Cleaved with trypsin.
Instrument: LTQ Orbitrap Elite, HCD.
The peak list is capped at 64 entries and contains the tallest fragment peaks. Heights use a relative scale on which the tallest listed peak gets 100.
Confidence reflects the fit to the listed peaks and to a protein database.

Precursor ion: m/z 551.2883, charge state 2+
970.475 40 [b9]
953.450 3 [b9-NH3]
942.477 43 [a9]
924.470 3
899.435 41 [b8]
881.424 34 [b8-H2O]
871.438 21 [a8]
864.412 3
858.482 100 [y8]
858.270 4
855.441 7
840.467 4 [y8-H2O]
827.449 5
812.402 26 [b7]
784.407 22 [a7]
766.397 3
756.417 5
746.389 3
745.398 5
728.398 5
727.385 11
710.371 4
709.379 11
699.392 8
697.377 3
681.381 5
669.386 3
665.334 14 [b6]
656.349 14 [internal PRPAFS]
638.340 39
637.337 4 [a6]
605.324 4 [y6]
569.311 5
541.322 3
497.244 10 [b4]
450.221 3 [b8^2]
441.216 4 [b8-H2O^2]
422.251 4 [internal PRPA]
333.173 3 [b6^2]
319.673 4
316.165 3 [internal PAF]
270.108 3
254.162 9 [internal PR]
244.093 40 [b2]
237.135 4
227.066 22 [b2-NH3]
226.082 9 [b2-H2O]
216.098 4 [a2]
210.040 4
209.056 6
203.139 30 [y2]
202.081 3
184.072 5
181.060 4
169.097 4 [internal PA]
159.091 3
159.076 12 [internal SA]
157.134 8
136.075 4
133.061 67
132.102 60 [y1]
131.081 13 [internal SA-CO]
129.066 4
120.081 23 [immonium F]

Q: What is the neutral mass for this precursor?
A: Mass (neutral) 1100.562 Da, computed as (m/z − 1.00728) × 2.

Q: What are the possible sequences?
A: DQPRPAFSAI
Confidence: 99%
Runners-up: none

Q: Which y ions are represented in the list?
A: y1, y2, y6 and y8.